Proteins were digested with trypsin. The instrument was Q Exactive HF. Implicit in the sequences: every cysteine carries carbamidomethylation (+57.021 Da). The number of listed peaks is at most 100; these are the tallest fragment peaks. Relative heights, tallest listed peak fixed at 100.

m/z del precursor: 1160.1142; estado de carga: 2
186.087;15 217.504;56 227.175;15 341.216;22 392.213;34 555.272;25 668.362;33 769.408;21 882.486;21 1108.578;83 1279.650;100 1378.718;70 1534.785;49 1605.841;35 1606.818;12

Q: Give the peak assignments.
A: {"186.087": "internal-NA", "227.175": "b2", "341.216": "b3", "392.213": "y4", "555.272": "y5", "668.362": "y6", "769.408": "y7", "882.486": "y8", "1108.578": "y10", "1279.650": "y12", "1378.718": "y13", "1534.785": "y15", "1605.841": "y16"}

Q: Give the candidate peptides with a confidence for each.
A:
  IINASSQAGVVGNPELTLYSGTK (0.99)